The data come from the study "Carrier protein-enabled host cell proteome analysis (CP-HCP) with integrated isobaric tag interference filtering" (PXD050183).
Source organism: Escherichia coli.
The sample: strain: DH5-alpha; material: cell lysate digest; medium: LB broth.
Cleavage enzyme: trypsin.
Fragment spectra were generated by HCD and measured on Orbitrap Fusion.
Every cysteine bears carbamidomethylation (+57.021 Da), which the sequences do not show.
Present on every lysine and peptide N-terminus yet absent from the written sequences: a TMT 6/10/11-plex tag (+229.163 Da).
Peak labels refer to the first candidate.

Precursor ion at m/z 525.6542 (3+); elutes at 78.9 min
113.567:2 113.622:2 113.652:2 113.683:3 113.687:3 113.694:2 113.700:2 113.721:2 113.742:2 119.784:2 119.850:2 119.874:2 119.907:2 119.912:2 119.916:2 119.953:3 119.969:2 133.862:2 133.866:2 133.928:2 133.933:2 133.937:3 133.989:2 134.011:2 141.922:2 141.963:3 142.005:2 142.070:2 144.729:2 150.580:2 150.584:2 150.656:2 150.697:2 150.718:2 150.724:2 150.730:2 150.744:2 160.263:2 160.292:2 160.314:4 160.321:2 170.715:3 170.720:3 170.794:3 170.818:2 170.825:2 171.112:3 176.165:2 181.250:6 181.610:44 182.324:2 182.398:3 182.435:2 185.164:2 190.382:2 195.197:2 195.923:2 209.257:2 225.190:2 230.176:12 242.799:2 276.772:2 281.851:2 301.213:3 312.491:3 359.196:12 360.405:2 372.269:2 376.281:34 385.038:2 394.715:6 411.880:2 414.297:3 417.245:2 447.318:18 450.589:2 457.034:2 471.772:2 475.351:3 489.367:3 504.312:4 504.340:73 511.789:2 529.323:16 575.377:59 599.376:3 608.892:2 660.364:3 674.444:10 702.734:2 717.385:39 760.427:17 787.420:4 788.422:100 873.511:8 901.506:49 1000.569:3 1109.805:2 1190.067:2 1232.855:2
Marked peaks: 376.281 [y1]; 447.318 [y2]; 504.340 [y3]; 575.377 [y4]; 674.444 [y5]; 301.213 [b1]; 414.297 [b2]; 529.323 [b3]; 660.364 [b4]; 717.385 [b5]; 788.422 [b6]; 901.506 [b7]; 1000.569 [b8]; 760.427 [a6]; 873.511 [a7]
Putative peptide: ALDMGALVAGAK 0.99
Modified residues: only the fixed ones; Elemental formula: C64[13C]8H125N15[15N]2O19S; Explained intensity: 62%; Cleavages seen: 11 of 11; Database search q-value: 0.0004; Protein match: Chaperone protein ClpB (clpB, P63285); Measured neutral mass: 1573.941 Da; Cleavage: one end was not made by the enzyme